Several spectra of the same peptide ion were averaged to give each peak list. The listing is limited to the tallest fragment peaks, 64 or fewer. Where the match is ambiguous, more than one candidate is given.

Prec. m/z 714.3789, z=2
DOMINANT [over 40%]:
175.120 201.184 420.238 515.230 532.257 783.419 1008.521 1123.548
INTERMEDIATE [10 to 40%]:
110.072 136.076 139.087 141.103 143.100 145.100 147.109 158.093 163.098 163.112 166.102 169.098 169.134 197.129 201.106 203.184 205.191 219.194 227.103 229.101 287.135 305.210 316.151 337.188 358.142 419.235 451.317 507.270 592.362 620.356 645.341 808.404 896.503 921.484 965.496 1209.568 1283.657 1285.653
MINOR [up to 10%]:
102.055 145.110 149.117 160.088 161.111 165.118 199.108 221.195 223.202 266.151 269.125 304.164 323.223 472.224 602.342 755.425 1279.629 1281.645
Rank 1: [+304.2054]-DSIYIPMER
Match confidence: 0.99
Modifications: an iTRAQ 8-plex tag on the N-terminus
Formula: C56[13C]7H102N15[15N]O19S
Matched intensity: 50%
Bond coverage: 7 of 8
Species: Escherichia coli
Order not fixed by the main ion series: P6-M7
Peak assignments: y1 (175.120), y2 (304.164), y4 (532.257), y5 (645.341), y6 (808.404), y7 (921.484), y8 (1008.521), b1 (420.238), b2 (507.270), b3 (620.356), b4 (783.419), b5 (896.503), y1-NH3 (158.093), y2-NH3 (287.135), y4-NH3 (515.230), b3-H2O (602.342), a3 (592.362), a4 (755.425), internal PM-CO (201.106), internal PM (229.101), internal PME (358.142), E immonium (102.055), Y immonium (136.076), tag ion (305.210)

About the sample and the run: Derived from Escherichia coli. Acquired with HCD fragmentation.